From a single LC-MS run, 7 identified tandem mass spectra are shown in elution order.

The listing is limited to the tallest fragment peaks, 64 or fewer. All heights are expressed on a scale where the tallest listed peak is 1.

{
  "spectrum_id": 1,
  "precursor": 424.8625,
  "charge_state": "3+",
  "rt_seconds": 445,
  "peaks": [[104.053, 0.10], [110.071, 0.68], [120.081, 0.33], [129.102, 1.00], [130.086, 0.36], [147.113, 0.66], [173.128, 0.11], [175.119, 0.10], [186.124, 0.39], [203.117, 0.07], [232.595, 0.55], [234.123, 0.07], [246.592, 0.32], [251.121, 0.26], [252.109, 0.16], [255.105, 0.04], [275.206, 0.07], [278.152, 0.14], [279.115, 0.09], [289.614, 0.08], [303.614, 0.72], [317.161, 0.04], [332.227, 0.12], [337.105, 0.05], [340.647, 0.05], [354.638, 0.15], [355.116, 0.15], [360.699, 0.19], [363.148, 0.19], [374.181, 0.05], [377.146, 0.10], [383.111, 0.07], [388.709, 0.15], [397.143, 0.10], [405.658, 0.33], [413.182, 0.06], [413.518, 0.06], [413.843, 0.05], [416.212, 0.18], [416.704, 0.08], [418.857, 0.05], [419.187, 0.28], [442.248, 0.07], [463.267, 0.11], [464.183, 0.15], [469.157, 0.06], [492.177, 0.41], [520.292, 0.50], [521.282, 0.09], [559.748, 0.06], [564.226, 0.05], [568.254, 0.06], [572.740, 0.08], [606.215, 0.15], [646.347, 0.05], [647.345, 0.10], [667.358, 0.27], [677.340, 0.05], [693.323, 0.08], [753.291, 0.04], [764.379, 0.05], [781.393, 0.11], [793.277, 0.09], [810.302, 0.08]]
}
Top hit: HNCHNFGMGKK (confidence 0.99)
Fragment annotation: 104.053 M immonium | 110.071 H immonium | 120.081 F immonium | 129.102 y(1)-H2O+ | 130.086 y(1)-NH3+ | 147.113 y(1)+ | 186.124 int. GK | 246.592 b(4)++ | 252.109 b(2)+ | 275.206 y(2)+ | 303.614 b(5)++ | 317.161 int. MGK | 332.227 y(3)+ | 337.105 b(3)-H2O+ | 355.116 b(3)+ | 374.181 int. GMGK | 377.146 b(6)++ | 397.143 b(7)-NH3++ | 405.658 b(7)++ | 418.857 precursor-H2O+++ | 419.187 precursor-NH3+++ | 463.267 y(4)+ | 464.183 a(4)+ | 469.157 int. NCHN | 492.177 b(4)+ | 520.292 y(5)+ | 559.748 y(10)-NH3++ | 568.254 y(10)++ | 606.215 b(5)+ | 667.358 y(6)+ | 753.291 b(6)+ | 764.379 y(7)-NH3+ | 781.393 y(7)+ | 793.277 b(7)-NH3+ | 810.302 b(7)+

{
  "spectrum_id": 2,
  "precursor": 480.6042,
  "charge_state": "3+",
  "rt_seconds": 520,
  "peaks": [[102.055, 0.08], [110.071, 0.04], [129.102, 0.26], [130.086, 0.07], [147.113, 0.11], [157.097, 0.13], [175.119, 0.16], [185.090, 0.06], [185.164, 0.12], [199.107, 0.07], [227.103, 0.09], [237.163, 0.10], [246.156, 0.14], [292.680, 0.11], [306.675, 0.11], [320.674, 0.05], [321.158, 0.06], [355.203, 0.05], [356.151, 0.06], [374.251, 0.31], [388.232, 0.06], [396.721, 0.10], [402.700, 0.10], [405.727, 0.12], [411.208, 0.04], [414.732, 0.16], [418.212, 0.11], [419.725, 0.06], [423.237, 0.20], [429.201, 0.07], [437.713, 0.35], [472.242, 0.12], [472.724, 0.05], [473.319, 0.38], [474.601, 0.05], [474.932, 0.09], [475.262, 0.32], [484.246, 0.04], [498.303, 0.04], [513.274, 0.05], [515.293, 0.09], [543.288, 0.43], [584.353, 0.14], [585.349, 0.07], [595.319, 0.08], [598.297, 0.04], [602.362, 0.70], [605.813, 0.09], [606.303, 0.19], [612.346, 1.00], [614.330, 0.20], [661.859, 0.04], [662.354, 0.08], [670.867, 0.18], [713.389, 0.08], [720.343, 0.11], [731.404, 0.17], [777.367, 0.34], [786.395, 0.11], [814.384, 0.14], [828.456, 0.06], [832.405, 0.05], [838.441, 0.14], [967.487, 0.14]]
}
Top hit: VIRENPEEVKAR (confidence 0.99)
Fragment annotation: 102.055 E immonium | 175.119 y(1)+ | 185.164 a(2)+ | 199.107 int. PE-CO | 227.103 int. PE | 237.163 y(4)++ | 246.156 y(2)+ | 292.680 y(5)-H2O++ | 306.675 b(5)++ | 355.203 b(6)++ | 374.251 y(3)+ | 405.727 y(7)-H2O++ | 411.208 b(7)-NH3++ | 414.732 y(7)++ | 419.725 b(7)++ | 473.319 y(4)+ | 474.601 precursor-H2O+++ | 474.932 precursor-NH3+++ | 484.246 b(8)++ | 498.303 b(4)+ | 513.274 int. IREN | 584.353 y(5)-H2O+ | 595.319 b(5)-NH3+ | 602.362 y(5)+ | 605.813 y(10)-NH3++ | 612.346 b(5)+ | 614.330 y(10)++ | 661.859 y(11)-H2O++ | 662.354 y(11)-NH3++ | 670.867 y(11)++ | 713.389 y(6)-H2O+ | 731.404 y(6)+ | 828.456 y(7)+ | 838.441 b(7)+ | 967.487 b(8)+
Likely co-fragmented peptide: SPGNMSAAAR, charge 2, m/z 481.23; its peaks: 185.090 b(2)+ | 388.232 y(4)+ | 475.262 y(5)+ | 606.303 y(6)+ | 720.343 y(7)+ | 777.367 y(8)+

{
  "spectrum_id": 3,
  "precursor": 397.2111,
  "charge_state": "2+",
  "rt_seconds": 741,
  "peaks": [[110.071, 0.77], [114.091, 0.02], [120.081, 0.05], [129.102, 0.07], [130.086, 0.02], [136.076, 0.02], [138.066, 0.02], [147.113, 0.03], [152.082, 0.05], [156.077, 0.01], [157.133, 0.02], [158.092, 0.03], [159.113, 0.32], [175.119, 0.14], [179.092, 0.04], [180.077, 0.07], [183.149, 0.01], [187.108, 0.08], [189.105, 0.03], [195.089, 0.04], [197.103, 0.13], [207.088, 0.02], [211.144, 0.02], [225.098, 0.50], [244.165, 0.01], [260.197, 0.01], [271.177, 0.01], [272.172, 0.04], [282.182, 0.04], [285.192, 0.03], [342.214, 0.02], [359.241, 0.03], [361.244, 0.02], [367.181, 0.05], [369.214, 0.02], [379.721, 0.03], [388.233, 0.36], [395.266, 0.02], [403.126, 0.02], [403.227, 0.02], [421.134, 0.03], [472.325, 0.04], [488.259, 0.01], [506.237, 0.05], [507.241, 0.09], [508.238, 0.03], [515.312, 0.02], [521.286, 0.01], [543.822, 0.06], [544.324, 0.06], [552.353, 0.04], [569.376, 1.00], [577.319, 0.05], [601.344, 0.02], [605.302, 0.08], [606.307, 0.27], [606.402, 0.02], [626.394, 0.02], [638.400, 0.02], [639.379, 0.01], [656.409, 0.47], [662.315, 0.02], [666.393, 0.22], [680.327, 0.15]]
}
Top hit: ICTDTLK (confidence 0.90)
Fragment annotation: 129.102 y(1)-H2O+ | 130.086 y(1)-NH3+ | 147.113 y(1)+ | 189.105 a(2)+ | 260.197 y(2)+ | 361.244 y(3)+ | 577.319 y(5)+ | 662.315 y(6)-H2O+ | 680.327 y(6)+
Likely co-fragmented peptide: HSPLALR, charge 2, m/z 397.24; its peaks: 175.119 y(1)+ | 225.098 b(2)+ | 359.241 y(3)+ | 472.325 y(4)+ | 569.376 y(5)+ | 656.409 y(6)+

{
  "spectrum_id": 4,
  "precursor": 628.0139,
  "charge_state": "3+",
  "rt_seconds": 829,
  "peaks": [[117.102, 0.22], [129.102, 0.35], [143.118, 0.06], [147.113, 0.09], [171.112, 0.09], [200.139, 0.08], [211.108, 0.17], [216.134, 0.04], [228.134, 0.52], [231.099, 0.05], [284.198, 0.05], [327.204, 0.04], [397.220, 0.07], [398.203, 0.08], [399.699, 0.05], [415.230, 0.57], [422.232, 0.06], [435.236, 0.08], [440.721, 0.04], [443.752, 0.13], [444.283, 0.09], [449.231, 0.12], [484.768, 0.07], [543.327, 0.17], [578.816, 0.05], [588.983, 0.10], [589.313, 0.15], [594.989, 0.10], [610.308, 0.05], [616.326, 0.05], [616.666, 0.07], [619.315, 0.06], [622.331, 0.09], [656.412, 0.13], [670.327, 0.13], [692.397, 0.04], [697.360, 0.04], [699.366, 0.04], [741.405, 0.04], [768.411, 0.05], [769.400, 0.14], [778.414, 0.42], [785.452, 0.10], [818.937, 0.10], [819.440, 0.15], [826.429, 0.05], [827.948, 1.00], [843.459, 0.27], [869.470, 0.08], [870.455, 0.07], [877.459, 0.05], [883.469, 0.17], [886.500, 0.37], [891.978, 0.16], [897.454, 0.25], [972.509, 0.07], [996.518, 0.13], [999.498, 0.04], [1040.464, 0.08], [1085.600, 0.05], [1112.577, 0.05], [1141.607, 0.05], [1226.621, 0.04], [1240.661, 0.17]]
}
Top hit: VQVGDRGNAVTELKPNGK (confidence 0.90)
Fragment annotation: 129.102 y(1)-H2O+ | 143.118 int. AV-CO | 147.113 y(1)+ | 171.112 int. AV | 200.139 a(2)+ | 211.108 b(2)-NH3+ | 228.134 b(2)+ | 231.099 int. TE | 327.204 b(3)+ | 397.220 y(4)-H2O+ | 398.203 y(4)-NH3+ | 415.230 y(4)+ | 435.236 y(8)-NH3++ | 440.721 b(9)-NH3++ | 443.752 y(8)++ | 449.231 b(9)++ | 543.327 y(5)+ | 594.989 y(17)+++ | 622.331 precursor-NH3+++ | 656.412 y(6)+ | 692.397 y(13)++ | 769.400 y(15)-H2O++ | 778.414 y(15)++ | 785.452 y(7)+ | 818.937 y(16)-H2O++ | 819.440 y(16)-NH3++ | 827.948 y(16)++ | 869.470 y(8)-NH3+ | 883.469 y(17)-NH3++ | 886.500 y(8)+ | 891.978 y(17)++ | 897.454 b(9)+ | 996.518 b(10)+ | 1226.621 b(12)+

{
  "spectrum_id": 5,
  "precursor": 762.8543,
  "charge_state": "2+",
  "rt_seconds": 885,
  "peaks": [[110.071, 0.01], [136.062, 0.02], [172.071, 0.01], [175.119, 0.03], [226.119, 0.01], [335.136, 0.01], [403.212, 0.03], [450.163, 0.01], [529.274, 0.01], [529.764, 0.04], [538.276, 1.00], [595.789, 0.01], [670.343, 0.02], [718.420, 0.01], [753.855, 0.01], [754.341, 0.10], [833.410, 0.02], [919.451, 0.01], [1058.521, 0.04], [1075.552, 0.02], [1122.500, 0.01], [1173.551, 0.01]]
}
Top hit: NGYDPQYGARPMR (confidence 0.90)
Fragment annotation: 172.071 b(2)+ | 175.119 y(1)+ | 226.119 int. PQ | 335.136 b(3)+ | 403.212 y(3)+ | 450.163 b(4)+ | 529.764 y(9)-NH3++ | 538.276 y(9)++ | 595.789 y(10)++ | 670.343 y(6)-NH3+ | 753.855 precursor-H2O++ | 754.341 precursor-NH3++ | 833.410 y(7)-NH3+ | 1058.521 y(9)-NH3+ | 1075.552 y(9)+ | 1122.500 b(10)+ | 1173.551 y(10)-NH3+

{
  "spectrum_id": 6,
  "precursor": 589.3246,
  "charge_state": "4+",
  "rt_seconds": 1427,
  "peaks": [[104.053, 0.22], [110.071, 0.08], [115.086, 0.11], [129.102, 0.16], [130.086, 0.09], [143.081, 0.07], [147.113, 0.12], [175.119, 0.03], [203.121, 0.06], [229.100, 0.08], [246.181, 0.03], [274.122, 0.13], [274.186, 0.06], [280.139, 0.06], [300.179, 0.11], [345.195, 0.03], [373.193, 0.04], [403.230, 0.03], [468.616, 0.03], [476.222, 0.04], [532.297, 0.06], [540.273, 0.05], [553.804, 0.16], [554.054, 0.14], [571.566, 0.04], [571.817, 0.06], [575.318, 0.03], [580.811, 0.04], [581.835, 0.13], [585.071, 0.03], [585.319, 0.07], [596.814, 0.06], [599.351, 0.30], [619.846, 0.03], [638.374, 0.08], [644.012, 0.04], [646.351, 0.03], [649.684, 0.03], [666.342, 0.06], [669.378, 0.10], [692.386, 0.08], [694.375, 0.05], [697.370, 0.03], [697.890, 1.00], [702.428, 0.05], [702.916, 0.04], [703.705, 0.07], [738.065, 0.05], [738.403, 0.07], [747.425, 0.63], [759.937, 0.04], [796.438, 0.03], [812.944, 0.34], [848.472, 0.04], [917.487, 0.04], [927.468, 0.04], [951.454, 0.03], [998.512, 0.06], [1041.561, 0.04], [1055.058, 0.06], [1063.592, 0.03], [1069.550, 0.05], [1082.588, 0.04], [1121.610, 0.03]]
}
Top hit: AAHKQNWDKIVGVYRDGGLVK (confidence 0.99)
Fragment annotation: 110.071 H immonium | 115.086 a(2)+ | 129.102 y(1)-H2O+ | 130.086 y(1)-NH3+ | 143.081 b(2)+ | 147.113 y(1)+ | 246.181 y(2)+ | 280.139 b(3)+ | 468.616 y(13)+++ | 476.222 b(8)++ | 532.297 y(10)++ | 540.273 b(9)++ | 553.804 y(19)++++ | 554.054 y(19)++++ 13C | 571.566 y(20)++++ | 571.817 y(20)++++ 13C | 581.835 y(11)++ | 585.071 precursor-NH3++++ | 585.319 precursor-NH3++++ 13C | 596.814 b(10)++ | 638.374 y(12)++ | 646.351 b(11)++ | 649.684 y(17)+++ | 666.342 b(12)-NH3++ | 692.386 y(18)+++ | 702.428 y(13)++ | 703.705 b(19)+++ | 738.065 y(19)+++ | 738.403 y(19)+++ 13C | 759.937 y(14)++ | 951.454 b(8)+ | 998.512 b(18)++ | 1055.058 b(19)++ | 1063.592 y(10)+
Likely co-fragmented peptide: AAMVGVRPGETVPVEVR, charge 3, m/z 589.66; its peaks: 175.119 y(1)+ | 274.122 b(3)+ | 274.186 y(2)+ | 373.193 b(4)+ | 403.230 y(3)+ | 599.351 y(5)+ | 1069.550 b(11)+ | 1082.588 y(10)+

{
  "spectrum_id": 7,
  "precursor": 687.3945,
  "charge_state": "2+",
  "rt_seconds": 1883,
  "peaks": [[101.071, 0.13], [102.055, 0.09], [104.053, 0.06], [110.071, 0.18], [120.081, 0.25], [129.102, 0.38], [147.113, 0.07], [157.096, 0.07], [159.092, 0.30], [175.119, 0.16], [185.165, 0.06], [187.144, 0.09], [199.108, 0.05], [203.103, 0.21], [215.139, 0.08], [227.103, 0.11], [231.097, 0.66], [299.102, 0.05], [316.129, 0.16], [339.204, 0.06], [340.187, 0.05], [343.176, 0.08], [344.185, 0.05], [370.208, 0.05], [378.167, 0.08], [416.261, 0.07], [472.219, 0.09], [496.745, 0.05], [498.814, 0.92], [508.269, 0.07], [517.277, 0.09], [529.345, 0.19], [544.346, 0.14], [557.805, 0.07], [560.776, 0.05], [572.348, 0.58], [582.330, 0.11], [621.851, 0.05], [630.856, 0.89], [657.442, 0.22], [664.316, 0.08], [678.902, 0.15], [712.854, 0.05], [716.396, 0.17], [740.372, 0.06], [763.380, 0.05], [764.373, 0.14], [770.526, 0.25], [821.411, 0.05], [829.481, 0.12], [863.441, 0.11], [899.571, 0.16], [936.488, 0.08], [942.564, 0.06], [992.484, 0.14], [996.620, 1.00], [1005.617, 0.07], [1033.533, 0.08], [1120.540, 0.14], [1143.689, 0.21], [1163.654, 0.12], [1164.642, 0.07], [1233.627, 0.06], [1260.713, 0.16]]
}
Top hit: TEFPELKIQLR (confidence 0.99)
Fragment annotation: 101.071 Q immonium | 102.055 E immonium | 120.081 F immonium | 175.119 y(1)+ | 199.108 int. PE-CO | 203.103 a(2)+ | 227.103 int. PE | 231.097 b(2)+ | 340.187 int. PEL | 378.167 b(3)+ | 416.261 y(3)+ | 498.814 y(8)++ | 529.345 y(4)+ | 572.348 y(9)++ | 657.442 y(5)+ | 770.526 y(6)+ | 899.571 y(7)+ | 996.620 y(8)+ | 1143.689 y(9)+
Likely co-fragmented peptide: YFRPAEVEQLLGDPTKAK, charge 3, m/z 688.04; its peaks: 147.113 y(1)+ | 544.346 y(5)+ | 716.396 y(7)+ | 764.373 b(6)+ | 829.481 y(8)+ | 863.441 b(7)+ | 942.564 y(9)+ | 992.484 b(8)+ | 1120.540 b(9)+ | 1233.627 b(10)+

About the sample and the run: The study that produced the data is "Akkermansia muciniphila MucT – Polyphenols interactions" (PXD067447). Sample origin: Akkermansia muciniphila ATCC BAA-835. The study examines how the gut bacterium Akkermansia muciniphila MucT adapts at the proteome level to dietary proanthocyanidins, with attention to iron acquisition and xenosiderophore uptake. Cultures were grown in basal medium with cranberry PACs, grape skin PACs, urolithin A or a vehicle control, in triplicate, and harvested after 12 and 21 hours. Experimental condition: strain: MucT (ATCC BAA-835); material: cells; medium: basal medium; treatment: vehicle control; time: 12 h. The peptides result from digestion with trypsin. These are HCD spectra acquired on Orbitrap Exploris 480.